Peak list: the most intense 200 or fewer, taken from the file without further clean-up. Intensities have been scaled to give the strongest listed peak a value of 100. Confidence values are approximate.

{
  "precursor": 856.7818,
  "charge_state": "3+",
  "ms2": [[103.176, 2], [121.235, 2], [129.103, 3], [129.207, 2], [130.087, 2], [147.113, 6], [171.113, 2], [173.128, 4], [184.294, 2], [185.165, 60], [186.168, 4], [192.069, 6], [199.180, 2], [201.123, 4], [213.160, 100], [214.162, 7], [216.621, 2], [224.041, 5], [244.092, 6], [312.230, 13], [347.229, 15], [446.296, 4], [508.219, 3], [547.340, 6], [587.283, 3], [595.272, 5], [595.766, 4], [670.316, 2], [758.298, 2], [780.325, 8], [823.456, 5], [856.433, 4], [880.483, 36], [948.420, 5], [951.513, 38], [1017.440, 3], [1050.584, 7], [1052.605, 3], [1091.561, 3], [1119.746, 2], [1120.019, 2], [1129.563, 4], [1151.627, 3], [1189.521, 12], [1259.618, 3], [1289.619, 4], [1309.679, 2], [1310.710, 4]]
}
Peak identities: 147.11 y1 +K, 347.23 y3 +TV, 446.30 y4 +V, 547.34 y5 +T, 823.46 y7 +FE, 880.48 y8 +G, 951.51 y9 +A, 1050.58 y10 +V, 1151.63 y11 +T, 213.16 b2 +VI, 312.23 b3 +V, 1091.56 b11, 129.10 y1-H2O, 130.09 y1-NH3, 185.17 a2, 171.11 internal-VA, 173.13 internal-TV-CO, 201.12 internal-TV, 508.22 internal-PDSAH, 186.17 a2 M+1, 214.16 b2 M+1
Possible identities:
1. VIVPDSAHGTNPASATVAGFETVTVK, very high
Mods: none
Chemical formula: C113H182N30O38
Calculated monoisotopic mass: 2567.3231 Da
Share of listed intensity explained: 76%
Cleavages seen: 12 of 25
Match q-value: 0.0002
Protein match: Probable glycine dehydrogenase (decarboxylating) subunit 2 (gcvPB, P54377)
Taxon: Bacillus subtilis
Precursor neutral mass: 2567.324 Da

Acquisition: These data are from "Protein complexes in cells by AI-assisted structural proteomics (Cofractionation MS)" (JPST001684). The sample was prepared from Bacillus subtilis subsp. subtilis str. 168. Conditions of this sample: strain: 168. Proteolysis was carried out with trypsin. The mass spectrometer was Q Exactive.